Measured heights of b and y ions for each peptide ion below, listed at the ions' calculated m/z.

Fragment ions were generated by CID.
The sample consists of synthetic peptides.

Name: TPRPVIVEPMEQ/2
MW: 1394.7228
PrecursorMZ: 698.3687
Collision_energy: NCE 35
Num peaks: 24
276.119 34 y2
355.209 18 b3
382.245 1 b7++
407.159 22 y3
446.766 4 b8++
452.262 4 b4
495.293 33 b9++
504.212 824 y4
551.330 52 b5
560.813 26 b10++
599.318 11 y10++
625.334 428 b11++
633.255 198 y5
664.414 183 b6
732.323 76 y6
763.482 311 b7
845.407 24 y7
892.525 999 b8
944.476 16 y8
989.578 14 b9
1041.529 31 y9
1120.618 132 b10
1197.630 3 y10
1249.661 297 b11

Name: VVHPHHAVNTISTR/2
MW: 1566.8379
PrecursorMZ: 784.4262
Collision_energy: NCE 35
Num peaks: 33
276.167 1 y2
336.203 248 b3
363.199 22 y3
389.709 6 b7++
431.243 2 y8++
433.256 14 b4
439.243 1 b8++
476.283 18 y4
496.265 2 b9++
499.773 70 y9++
546.789 12 b10++
568.302 175 y10++
570.315 65 b5
577.330 14 y5
603.331 2 b11++
616.828 294 y11++
685.358 197 y12++
691.373 68 y6
707.374 81 b6
734.892 39 y13++
778.411 15 b7
790.442 59 y7
861.479 225 y8
877.479 38 b8
991.522 13 b9
998.538 398 y9
1092.570 6 b10
1135.597 158 y10
1205.654 15 b11
1232.649 999 y11
1292.686 3 b12
1369.708 10 y12
1393.734 3 b13

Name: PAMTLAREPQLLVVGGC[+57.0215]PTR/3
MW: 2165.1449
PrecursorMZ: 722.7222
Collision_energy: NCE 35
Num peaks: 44
276.167 4 y2
295.639 2 y5++
300.138 12 b3
324.150 2 y6++
373.219 78 y3
401.185 12 b4
423.219 27 y8++
479.761 18 y9++
484.255 6 b9++
514.269 26 b5
533.250 92 y4
536.303 5 y10++
548.284 48 b10++
585.307 27 b6
590.271 342 y5
600.332 18 y11++
604.826 367 b11++
647.293 868 y6
661.368 509 b12++
710.903 999 b13++
713.380 88 y13++
741.408 51 b7
746.361 572 y7
760.437 498 b14++
788.948 212 b15++
791.430 34 y14++
817.458 149 b16++
845.430 299 y8
870.450 52 b8
883.491 44 y16++
897.474 87 b17++
958.514 64 y9
967.503 4 b9
996.524 28 b19++
1035.053 14 y19++
1071.598 21 y10
1095.562 14 b10
1199.656 9 y11
1208.646 18 b11
1296.709 1 y12
1321.730 18 b12
1420.798 8 b13
1519.866 1 b14
1576.888 1 b15

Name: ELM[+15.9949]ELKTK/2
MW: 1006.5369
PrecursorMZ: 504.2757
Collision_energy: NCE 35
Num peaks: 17
147.113 66 y1
243.134 155 b2
245.173 7 y4++
248.160 503 y2
376.255 657 y3
383.212 853 y6++
390.169 267 b3
431.223 68 b7++
439.754 937 y7++
489.340 707 y4
519.212 108 b4
618.382 938 y5
632.296 286 b5
760.391 81 b6
765.417 999 y6
861.439 352 b7
878.502 40 y7

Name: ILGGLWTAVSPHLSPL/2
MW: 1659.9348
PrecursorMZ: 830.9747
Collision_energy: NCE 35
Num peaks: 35
284.197 5 b3
316.187 16 y3
341.218 38 b4
425.245 6 y8++
429.271 3 y4
454.302 46 b5
511.287 11 y10++
566.330 117 y5
604.327 5 y11++
640.382 130 b6
660.869 6 y12++
663.382 376 y6
673.385 12 b13++
689.380 38 y13++
716.901 100 b14++
717.891 38 y14++
741.429 45 b7
750.414 999 y7
774.433 60 y15++
812.466 178 b8
849.483 166 y8
911.535 632 b9
920.520 162 y9
998.567 128 b10
1021.568 246 y10
1095.620 5 b11
1207.647 249 y11
1232.679 11 b12
1320.731 20 y12
1345.763 39 b13
1377.753 19 y13
1432.795 196 b14
1434.774 56 y14
1529.848 2 b15
1547.858 3 y15

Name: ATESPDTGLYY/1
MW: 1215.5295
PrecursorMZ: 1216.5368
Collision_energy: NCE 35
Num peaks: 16
345.145 4 y2
389.167 14 b4
458.229 13 y3
486.219 9 b5
515.250 6 y4
601.246 57 b6
616.298 49 y5
702.294 88 b7
731.325 13 y6
759.316 76 b8
828.377 827 y7
872.400 636 b9
915.409 300 y8
1035.463 999 b10
1044.452 48 y9
1145.500 6 y10